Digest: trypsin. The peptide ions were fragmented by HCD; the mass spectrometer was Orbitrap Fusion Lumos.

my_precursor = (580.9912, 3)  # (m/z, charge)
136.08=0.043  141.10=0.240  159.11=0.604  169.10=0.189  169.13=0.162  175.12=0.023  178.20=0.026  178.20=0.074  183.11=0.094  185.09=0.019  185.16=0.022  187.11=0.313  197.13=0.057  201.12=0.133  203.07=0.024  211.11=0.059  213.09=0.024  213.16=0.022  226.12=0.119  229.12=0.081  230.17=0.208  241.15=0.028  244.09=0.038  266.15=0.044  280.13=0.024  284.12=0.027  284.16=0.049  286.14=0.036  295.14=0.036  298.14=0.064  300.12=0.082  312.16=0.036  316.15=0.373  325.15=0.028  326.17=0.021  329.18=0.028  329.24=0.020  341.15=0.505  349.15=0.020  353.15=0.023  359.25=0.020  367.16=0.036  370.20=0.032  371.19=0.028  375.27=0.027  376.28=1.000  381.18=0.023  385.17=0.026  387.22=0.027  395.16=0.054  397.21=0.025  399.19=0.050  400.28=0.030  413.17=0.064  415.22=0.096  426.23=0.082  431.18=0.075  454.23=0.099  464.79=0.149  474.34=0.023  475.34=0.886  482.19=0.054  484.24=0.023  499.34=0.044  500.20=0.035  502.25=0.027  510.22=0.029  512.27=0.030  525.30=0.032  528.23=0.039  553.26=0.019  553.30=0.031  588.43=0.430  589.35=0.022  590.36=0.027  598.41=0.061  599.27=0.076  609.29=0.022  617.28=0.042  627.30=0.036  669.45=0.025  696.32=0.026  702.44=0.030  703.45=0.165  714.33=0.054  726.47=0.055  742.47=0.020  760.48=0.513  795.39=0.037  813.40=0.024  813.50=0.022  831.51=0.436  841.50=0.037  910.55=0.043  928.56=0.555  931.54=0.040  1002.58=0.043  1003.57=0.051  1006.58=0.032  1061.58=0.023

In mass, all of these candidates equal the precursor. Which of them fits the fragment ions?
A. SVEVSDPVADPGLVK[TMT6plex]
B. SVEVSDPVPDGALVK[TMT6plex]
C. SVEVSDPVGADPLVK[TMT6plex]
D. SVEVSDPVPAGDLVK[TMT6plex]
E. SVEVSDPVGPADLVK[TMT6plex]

D - SVEVSDPVPAGDLVK[TMT6plex]. b and y ion matches: 12 for A, 13 for B, 12 for C, 15 for D and 13 for E.

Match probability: 0.99
Ion assignments:
376.28,y1
475.34,y2
159.11,a2
928.56,y7
760.48,y5
341.15,internal PAGD
831.51,y6
588.43,y3
316.15,b3
187.11,b2
230.17,tag ion
169.10,b2-H2O
703.45,y4
169.13,internal PV-CO
464.79,y7^2+
201.12,internal VE-CO
226.12,internal PAG
454.23,internal PAGDL
415.22,b4
300.12,internal SDP
229.12,internal VE
599.27,b6-H2O
431.18,internal EVSD
298.14,b3-H2O
211.11,internal VE-H2O
197.13,internal PV
714.33,b7
399.19,internal VSDP
910.55,y7-H2O
617.28,b6
244.09,internal AGD
795.39,b8-H2O
286.14,internal GDL
312.16,internal DPV
553.30,internal PAGDLV
502.25,b5
387.22,a4
696.32,b7-H2O
397.21,b4-H2O
203.07,internal SD
213.09,internal DP
813.40,b8
484.24,b5-H2O
213.16,internal LV
813.50,y6-H2O
185.16,internal LV-CO
359.25,y1-NH3
742.47,y5-H2O
185.09,internal DP-CO